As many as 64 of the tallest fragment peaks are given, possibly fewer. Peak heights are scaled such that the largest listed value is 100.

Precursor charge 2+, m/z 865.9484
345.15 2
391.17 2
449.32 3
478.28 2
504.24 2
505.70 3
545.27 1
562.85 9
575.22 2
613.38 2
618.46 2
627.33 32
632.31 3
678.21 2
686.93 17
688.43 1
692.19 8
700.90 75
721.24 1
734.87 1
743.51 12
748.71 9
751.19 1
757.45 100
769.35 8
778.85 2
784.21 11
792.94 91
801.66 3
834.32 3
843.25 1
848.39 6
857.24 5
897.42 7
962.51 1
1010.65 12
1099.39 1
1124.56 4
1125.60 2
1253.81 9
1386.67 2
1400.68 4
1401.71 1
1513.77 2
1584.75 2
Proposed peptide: [+229.1629]-DLSSHQLNEFLAQ [confident, 99%]
Modified residues: a TMT 6/10/11-plex tag on the N-terminus
Formula: C73[13C]4H120N19[15N]O25
Calculated monoisotopic mass: 1729.8838 Da
Error: -0.9 ppm
Matched intensity: 80%
Backbone bonds with an ion: 11 of 12
Protein: Leukotriene A-4 hydrolase (LTA4H, P09960)
Protein positions: 494-506
Organism: Homo sapiens
Neutral mass: 1729.882 Da
Specificity: one end was not made by the enzyme
Order not shown by the fragments: L2-S3
Labelled peaks: 345.15 [b(1)] | 449.32 [b(6)^2] | 478.28 [y(4)] | 505.70 [b(7)^2] | 545.27 [b(3)] | 562.85 [b(8)^2] | 627.33 [b(9)^2] | 632.31 [b(4)] | 700.90 [b(10)^2] | 748.71 [b(11)-18^2 or b(11)-17^2] | 757.45 [b(11)^2] | 769.35 [b(5)] | 792.94 [b(12)^2] | 834.32 [y(7)] | 897.42 [b(6)] | 1010.65 [b(7)] | 1124.56 [b(8)] | 1125.60 [b(8) 13C] | 1400.68 [b(10)] | 1401.71 [b(10) 13C] | 1513.77 [b(11)] | 1584.75 [b(12)]

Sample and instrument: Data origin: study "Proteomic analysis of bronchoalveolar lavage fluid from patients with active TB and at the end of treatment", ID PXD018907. The sample derives from Homo sapiens. Sample details: material: bronchoalveolar lavage fluid supernatant; mixed groups: active TB pretreatment and end of treatment in one TMT set; extract: albumin and IgG depleted, C18 StageTip fractionated peptides; fraction: fraction 4. enzyme=trypsin. The spectra come from Orbitrap Fusion Lumos, and fragmentation was by CID. Low-resolution MS/MS; allow 0.5 m/z on fragment masses.